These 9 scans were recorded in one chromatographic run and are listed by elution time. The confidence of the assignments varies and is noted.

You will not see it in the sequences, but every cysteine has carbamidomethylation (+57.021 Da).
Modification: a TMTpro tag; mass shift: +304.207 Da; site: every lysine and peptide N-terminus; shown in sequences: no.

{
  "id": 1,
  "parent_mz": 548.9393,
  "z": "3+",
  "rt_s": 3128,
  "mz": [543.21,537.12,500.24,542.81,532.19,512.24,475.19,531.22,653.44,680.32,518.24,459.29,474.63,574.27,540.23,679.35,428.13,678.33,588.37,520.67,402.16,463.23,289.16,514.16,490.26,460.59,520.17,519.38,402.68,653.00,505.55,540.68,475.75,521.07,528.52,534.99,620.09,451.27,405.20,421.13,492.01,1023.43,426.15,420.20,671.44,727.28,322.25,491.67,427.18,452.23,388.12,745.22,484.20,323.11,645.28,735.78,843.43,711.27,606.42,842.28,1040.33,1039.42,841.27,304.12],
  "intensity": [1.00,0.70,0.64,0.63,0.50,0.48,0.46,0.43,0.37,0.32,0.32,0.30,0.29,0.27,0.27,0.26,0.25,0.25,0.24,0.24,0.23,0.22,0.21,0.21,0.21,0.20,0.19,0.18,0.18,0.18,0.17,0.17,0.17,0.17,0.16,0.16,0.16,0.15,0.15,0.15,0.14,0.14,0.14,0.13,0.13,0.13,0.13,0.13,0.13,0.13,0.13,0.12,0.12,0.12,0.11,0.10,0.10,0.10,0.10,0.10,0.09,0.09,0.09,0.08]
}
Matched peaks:
304.12  y2+
405.20  y3+
518.24  y4+
678.33  y5+
841.27  y6+
421.13  y6++
500.24  y8++
420.20  b1+
588.37  b3+
645.28  b4+
402.16  b6++
542.81  parent-H2O+++
Matches:
1) DPAGGTYCLTER picked at isotope +1 (99%)
Modifications: only the fixed ones
Organism: Streptomyces formicae
Residues whose order the peaks leave open: P2-A3, G5-T6, E11-R12

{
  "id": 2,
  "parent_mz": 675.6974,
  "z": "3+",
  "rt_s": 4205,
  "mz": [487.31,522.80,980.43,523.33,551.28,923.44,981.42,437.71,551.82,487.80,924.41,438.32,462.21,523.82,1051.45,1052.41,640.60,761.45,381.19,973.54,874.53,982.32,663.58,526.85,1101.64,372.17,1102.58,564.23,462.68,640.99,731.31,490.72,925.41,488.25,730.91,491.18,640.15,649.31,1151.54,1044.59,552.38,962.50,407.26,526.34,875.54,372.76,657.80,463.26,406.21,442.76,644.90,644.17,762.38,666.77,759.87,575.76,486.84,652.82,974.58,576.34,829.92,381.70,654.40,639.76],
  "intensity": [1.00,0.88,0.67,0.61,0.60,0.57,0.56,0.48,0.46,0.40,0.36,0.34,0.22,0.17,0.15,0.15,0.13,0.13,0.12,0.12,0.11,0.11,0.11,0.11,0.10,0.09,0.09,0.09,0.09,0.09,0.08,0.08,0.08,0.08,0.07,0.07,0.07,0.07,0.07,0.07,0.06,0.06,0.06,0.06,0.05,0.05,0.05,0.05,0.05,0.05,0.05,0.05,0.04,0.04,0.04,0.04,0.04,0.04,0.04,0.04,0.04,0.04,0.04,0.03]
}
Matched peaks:
406.21  y4+
564.23  y6+
923.44  y9+
462.68  y9++
980.43  y10+
490.72  y10++
1051.45  y11+
526.34  y11++
575.76  y12++
761.45  b5+
381.19  b5++
874.53  b6+
973.54  b7+
487.31  b7++
1044.59  b8+
522.80  b8++
1101.64  b9+
551.28  b9++
731.31  b12++
762.38  b5+ M+1
875.54  b6+ M+1
924.41  y9+ M+1
974.58  b7+ M+1
Matches:
1) QGATVLVAGPDFGTGSSR picked at isotope +1 (90%)
Modifications: only the fixed ones
Organism: Streptomyces formicae
Residues whose order the peaks leave open: Q1-V5, P10-F12, G13-T14, G15-R18

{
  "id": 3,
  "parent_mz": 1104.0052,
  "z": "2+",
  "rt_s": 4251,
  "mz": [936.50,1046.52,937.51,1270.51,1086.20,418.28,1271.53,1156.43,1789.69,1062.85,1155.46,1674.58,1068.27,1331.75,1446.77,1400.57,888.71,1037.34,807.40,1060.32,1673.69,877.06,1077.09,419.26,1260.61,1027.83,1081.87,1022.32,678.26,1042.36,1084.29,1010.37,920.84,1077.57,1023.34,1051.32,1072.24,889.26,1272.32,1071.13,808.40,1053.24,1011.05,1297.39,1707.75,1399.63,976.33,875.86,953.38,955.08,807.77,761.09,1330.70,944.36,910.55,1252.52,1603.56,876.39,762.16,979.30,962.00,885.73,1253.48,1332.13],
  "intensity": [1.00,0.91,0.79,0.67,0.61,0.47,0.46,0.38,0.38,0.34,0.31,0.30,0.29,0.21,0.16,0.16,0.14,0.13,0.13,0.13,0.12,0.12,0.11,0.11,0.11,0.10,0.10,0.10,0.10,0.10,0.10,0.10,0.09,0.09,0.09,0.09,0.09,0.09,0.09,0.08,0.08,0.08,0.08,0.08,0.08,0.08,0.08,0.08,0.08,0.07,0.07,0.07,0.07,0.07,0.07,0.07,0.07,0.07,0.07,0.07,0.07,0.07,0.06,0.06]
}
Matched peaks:
761.09  y8+
876.39  y9+
1270.51  y13+
1399.63  y14+
418.28  b1+
678.26  b3+
807.40  b4+
936.50  b5+
1330.70  b9+
1252.52  y13-H2O+
1673.69  y16-H2O+
419.26  b1+ M+1
1253.48  y13-H2O+ M+1
1271.53  y13+ M+1
Matches:
1) LPYEEPPEADSDGAEDAP picked at isotope +1 (90%)
Modifications: only the fixed ones
Organism: Streptomyces formicae
Residues whose order the peaks leave open: P2-Y3, P6-A9, S11-P18

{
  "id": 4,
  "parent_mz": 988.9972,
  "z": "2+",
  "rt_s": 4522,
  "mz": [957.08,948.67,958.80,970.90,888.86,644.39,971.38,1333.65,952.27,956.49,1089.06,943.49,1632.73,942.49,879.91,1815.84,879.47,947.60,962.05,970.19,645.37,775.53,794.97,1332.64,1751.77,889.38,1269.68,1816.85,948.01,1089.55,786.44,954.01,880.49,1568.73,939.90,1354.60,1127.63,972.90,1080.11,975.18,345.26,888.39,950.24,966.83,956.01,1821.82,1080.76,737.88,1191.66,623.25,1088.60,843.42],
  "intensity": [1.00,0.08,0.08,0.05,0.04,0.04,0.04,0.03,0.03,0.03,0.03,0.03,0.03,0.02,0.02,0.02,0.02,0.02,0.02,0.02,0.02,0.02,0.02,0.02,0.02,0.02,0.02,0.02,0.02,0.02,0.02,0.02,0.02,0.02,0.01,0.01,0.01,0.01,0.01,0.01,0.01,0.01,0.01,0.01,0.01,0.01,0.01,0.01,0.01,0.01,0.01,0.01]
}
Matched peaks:
345.26  y3+
644.39  y6+
942.49  b6+
1332.64  b10+
971.38  a7+
645.37  y6+ M+1
Matches:
1) NGFYGVGM[+15.9949]ADALDAVR picked at isotope +1 (75%)
2) other (25%)

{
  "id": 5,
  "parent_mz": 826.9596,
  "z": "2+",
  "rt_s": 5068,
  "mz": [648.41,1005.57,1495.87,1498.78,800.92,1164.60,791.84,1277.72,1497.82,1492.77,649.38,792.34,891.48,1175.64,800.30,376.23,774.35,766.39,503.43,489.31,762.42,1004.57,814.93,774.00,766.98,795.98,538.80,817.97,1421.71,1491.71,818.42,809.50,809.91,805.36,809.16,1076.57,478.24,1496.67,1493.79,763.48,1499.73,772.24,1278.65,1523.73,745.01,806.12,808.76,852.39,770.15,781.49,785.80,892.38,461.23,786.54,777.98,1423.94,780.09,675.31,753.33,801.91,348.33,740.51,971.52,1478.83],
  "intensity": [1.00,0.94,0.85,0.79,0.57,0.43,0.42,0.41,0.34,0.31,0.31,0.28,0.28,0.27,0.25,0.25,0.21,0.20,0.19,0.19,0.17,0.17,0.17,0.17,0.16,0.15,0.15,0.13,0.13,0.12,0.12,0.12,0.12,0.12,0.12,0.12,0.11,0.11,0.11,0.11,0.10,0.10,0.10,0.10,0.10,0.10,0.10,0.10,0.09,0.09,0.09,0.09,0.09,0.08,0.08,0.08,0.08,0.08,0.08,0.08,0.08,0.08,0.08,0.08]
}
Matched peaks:
478.24  y4+
648.41  y6+
891.48  y9+
1004.57  y10+
1164.60  y11+
1277.72  y12+
376.23  b1+
489.31  b2+
762.42  b4+
1005.57  b7+
1076.57  b8+
1175.64  b9+
1421.71  b11+
1478.83  b12+
348.33  a1+
461.23  y4-NH3+ or a2+
817.97  parent-H2O++
892.38  y9+ M+1
1278.65  y12+ M+1
Matches:
1) ALCLGADAVFVGR (99%)
Modifications: only the fixed ones
Organism: Streptomyces formicae
Residues whose order the peaks leave open: G5-D7, F10-V11

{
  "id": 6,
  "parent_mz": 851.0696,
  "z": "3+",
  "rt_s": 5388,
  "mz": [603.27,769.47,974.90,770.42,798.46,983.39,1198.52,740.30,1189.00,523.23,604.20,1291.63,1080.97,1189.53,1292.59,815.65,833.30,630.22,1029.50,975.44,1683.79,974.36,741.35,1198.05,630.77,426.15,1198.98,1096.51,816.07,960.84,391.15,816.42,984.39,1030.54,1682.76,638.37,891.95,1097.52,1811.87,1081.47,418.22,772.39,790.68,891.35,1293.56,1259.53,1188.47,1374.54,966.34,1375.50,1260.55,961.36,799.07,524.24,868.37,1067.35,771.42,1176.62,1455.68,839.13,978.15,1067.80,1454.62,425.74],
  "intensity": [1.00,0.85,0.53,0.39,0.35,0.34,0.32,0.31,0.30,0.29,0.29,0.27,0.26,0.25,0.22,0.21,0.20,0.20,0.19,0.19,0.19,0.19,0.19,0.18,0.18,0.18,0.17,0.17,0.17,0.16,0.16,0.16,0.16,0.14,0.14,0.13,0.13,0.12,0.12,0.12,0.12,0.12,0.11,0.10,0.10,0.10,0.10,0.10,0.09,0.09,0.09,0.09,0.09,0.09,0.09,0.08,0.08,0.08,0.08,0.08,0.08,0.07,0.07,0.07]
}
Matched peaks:
391.15  y3+
603.27  y5+
740.30  y6+
868.37  y7+
983.39  y8+
1096.51  y9+
1259.53  y10+
630.22  y10++
1374.54  y11+
891.35  y14++
1067.35  y17++
418.22  b1+
638.37  b3+
769.47  b4+
1029.50  b6+
1176.62  b7+
1291.63  b8+
1454.62  b9+
1682.76  b11+
974.90  b13++
1080.97  b15++
1189.00  b17++
425.74  y7-H2O++
966.34  y8-NH3+
604.20  y5+ M+1
741.35  y6+ M+1
770.42  b4+ M+1
984.39  y8+ M+1
1030.54  b6+ M+1
1097.52  y9+ M+1
1260.55  y10+ M+1
1292.59  b8+ M+1
1375.50  y11+ M+1
1455.68  b9+ M+1
Matches:
1) IYGMPYFDYLDQHPDTDR picked at isotope +1 (99%)
Modifications: only the fixed ones
Organism: Streptomyces formicae
Residues whose order the peaks leave open: Y2-G3, P5-Y6, P14-D15, T16-D17

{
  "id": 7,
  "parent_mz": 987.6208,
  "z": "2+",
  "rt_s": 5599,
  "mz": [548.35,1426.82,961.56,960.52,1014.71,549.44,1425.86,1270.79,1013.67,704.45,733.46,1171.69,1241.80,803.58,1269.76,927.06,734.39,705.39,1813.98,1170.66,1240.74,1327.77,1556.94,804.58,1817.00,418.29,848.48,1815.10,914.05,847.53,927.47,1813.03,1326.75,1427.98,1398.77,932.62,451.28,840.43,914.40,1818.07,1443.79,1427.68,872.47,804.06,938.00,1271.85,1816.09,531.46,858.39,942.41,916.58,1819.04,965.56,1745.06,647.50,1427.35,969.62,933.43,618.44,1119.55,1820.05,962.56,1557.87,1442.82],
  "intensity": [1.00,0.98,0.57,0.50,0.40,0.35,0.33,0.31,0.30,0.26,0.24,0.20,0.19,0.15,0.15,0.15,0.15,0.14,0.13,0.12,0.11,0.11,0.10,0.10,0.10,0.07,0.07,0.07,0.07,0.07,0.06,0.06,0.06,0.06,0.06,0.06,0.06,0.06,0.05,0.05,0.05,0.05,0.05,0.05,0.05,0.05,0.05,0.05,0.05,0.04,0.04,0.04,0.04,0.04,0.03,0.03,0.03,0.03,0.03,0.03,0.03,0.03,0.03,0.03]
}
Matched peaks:
451.28  y1+
548.35  y2+
647.50  y3+
704.45  y4+
803.58  y5+
916.58  y6+
1013.67  y7+
1240.74  y10+
1442.82  y12+
418.29  b1+
531.46  b2+
618.44  b3+
733.46  b4+
847.53  b6+
960.52  b7+
1170.66  b9+
1269.76  b10+
1326.75  b11+
1425.86  b12+
932.62  a7+
1241.80  a10+
549.44  y2+ M+1
734.39  b4+ M+1
Matches:
1) LLSDGGLPIVGVPK picked at isotope +1 (99%)
Modifications: only the fixed ones
Organism: Streptomyces formicae
Residues whose order the peaks leave open: none

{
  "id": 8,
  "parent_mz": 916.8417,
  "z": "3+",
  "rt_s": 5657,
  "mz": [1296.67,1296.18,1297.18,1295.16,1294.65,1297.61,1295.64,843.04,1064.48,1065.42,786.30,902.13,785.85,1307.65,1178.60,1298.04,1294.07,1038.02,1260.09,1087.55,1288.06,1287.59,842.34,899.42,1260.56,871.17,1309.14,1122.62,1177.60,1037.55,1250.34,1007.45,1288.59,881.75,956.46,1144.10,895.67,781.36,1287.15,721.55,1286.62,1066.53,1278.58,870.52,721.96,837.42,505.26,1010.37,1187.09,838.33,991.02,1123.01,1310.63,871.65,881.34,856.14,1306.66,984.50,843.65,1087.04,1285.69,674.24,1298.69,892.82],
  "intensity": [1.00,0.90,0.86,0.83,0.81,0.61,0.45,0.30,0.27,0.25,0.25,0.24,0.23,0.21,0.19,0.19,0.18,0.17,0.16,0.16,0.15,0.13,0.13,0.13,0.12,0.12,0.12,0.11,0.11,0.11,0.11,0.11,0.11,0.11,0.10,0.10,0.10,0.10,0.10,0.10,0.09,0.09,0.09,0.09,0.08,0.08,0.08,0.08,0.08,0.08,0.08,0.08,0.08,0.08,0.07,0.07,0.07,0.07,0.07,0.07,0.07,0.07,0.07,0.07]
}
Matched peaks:
674.24  y6+
837.42  y7+
1007.45  y9+
1064.48  y10+
1177.60  y11+
1306.66  y12+
984.50  y15++
1187.09  y18++
505.26  b2+
781.36  b4+
721.55  b7++
842.34  b9++
871.17  b10++
899.42  b11++
956.46  b12++
1038.02  b13++
1087.55  b14++
1144.10  b15++
1287.59  b18++
Matches:
1) AEFEEVKELGGLYVLGTER picked at isotope +1 (99%)
Modifications: only the fixed ones
Organism: Streptomyces formicae
Residues whose order the peaks leave open: F3-E4, E5-K7, G16-E18

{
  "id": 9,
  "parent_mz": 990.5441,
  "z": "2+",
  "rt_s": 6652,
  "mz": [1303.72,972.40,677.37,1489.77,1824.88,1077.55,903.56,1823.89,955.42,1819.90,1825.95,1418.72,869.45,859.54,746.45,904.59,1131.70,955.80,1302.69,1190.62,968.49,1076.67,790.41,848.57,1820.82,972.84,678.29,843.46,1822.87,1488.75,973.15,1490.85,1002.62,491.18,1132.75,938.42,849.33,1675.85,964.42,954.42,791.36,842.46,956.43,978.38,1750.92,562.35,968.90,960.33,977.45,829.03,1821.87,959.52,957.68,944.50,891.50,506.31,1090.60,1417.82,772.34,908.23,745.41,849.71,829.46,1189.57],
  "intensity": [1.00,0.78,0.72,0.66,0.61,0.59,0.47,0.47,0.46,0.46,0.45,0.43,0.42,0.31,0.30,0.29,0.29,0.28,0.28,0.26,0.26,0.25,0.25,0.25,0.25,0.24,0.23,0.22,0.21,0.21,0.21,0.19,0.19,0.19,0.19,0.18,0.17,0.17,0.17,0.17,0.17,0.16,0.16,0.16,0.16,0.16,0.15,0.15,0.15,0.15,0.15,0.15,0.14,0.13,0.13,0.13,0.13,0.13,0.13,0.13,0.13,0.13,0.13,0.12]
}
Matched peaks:
848.57  y7+
977.45  y8+
1076.67  y9+
1189.57  y10+
1302.69  y11+
1417.82  y12+
1488.75  y13+
491.18  b1+
562.35  b2+
677.37  b3+
790.41  b4+
903.56  b5+
1002.62  b6+
1131.70  b7+
959.52  y8-H2O+
772.34  b4-H2O+
678.29  b3+ M+1
791.36  b4+ M+1
904.59  b5+ M+1
1132.75  b7+ M+1
Matches:
1) WADLLVELTEQTTR picked at isotope +1 (98%)
Modifications: only the fixed ones
Organism: Streptomyces formicae
Residues whose order the peaks leave open: L8-R14

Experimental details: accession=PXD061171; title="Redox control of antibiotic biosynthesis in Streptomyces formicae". Sample organism: Streptomyces formicae. Sample details: material: whole-cell biomass; medium: SFM agar; time: 5 days growth. Cleaved with trypsin. Instrument: Orbitrap Eclipse (fragmentation by CID). Expect fragment mass errors of up to 0.5 m/z.